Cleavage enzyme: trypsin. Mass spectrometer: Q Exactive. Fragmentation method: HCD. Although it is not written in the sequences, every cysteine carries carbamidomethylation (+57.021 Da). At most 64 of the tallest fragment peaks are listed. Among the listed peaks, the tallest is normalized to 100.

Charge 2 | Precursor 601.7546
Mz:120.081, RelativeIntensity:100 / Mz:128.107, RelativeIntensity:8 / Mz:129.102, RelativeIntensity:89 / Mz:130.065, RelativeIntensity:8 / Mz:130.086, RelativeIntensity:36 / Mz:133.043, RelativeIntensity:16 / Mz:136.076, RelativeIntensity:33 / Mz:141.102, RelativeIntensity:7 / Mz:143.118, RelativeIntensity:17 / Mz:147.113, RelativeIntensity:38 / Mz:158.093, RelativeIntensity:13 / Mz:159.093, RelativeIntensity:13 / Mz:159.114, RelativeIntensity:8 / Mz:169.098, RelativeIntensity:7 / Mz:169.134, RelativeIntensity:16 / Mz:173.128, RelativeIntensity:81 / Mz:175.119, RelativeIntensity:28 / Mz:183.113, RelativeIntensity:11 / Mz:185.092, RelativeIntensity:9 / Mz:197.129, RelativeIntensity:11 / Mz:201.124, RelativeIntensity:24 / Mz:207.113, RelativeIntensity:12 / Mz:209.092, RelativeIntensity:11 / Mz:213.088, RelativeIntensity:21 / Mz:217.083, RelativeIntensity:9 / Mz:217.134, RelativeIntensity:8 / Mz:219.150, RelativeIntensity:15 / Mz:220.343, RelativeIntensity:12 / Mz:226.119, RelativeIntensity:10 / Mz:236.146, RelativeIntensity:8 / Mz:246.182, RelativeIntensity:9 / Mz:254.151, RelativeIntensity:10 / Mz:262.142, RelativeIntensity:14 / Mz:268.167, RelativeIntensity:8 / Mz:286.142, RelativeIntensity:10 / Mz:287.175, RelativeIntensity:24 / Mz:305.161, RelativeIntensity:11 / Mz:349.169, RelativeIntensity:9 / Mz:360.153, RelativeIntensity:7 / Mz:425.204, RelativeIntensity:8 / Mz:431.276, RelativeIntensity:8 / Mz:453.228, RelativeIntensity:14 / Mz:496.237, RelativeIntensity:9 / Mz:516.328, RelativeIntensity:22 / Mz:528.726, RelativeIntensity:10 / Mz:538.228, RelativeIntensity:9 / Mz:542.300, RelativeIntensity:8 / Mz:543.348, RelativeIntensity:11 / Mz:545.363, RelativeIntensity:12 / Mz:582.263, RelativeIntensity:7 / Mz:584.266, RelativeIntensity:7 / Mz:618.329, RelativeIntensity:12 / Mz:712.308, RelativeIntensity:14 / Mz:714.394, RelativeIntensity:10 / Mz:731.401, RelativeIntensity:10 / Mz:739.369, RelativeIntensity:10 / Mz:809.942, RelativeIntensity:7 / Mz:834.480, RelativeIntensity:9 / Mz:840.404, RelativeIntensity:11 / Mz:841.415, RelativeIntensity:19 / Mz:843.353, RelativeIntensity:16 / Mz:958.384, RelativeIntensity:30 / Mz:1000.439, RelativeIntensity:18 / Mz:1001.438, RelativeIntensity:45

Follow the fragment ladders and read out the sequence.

Neutral mass 1201.495 Da (precursor m/z 601.7546, 2+).

For the y series, read from the C-terminus and start from water plus a proton (19.018):
y1 147.113: +128.095 = K
y2 262.142: +115.029 = D
y3 425.204: +163.062 = Y
y4 496.237: +71.033 = A
y6 712.308: +216.071 = a gap (could be D + T, or E + S, in either order)
y7 843.353: +131.045 = M
y8 958.384: +115.031 = D
MH+ exceeds the last y ion by 244.12, corresponding to a gap (could be F + P, or L/I + M, in either order)

Sequence with mass gaps: [244.12]DM[216.071]AYDK.

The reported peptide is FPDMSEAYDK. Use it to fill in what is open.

244.12: FP, 244.121 by calculation
216.071: SE, 216.075 by calculation
The whole peptide comes to 1201.496 Da, against 1201.495 measured.

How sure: secure, 99%
Fragment ions: immonium F 120.081, y1-H2O 129.102, y1 147.113, y1-NH3 130.086, immonium Y 136.076, y8 958.384, y7 843.353, y6 712.308, y2 262.142, y4 496.237, a2 217.134, y3 425.204, b3 360.153